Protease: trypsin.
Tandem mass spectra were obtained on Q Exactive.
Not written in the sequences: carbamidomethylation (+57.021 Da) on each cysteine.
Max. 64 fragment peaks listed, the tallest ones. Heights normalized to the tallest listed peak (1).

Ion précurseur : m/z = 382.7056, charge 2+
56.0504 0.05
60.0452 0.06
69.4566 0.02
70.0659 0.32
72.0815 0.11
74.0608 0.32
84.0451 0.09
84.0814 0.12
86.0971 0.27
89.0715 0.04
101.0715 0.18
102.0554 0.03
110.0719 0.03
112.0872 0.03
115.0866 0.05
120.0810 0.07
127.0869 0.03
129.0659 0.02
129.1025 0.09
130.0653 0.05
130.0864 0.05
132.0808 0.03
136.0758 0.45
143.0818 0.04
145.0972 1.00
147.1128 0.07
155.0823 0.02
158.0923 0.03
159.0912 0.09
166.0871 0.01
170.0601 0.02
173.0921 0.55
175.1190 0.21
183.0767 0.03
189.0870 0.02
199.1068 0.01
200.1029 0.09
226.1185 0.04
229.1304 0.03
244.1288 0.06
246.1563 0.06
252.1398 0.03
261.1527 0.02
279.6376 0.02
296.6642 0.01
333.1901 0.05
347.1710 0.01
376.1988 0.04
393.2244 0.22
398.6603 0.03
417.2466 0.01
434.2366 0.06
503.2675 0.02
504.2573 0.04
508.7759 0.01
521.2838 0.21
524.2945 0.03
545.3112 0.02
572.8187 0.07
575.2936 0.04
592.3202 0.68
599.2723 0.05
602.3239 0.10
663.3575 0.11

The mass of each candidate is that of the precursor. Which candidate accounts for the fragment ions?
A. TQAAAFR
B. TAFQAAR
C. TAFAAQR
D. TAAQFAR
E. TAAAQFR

Option: D; peptide: TAAQFAR. The number of matched b and y ions is 3 for A, 6 for B, 5 for C, 9 for D and 7 for E.

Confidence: 99%
Fragment assignments:
y1: 175.1190
y2: 246.1563
y3: 393.2244
y4: 521.2838
y5: 592.3202
y5^2: 296.6642
y6: 663.3575
b2: 173.0921
b3: 244.1288
y1-NH3: 158.0923
y2-NH3: 229.1304
y3-NH3: 376.1988
y4-NH3: 504.2573
y5-NH3: 575.2936
b2-H2O: 155.0823
b3-H2O: 226.1185
a1: 74.0608
a2: 145.0972
int(AA-CO): 115.0866
int(AA): 143.0818
int(AQ): 200.1029
int(AQF): 347.1710
immonium Q-NH3: 84.0451
immonium Q: 101.0715
immonium R-NH3: 112.0872
immonium F: 120.0810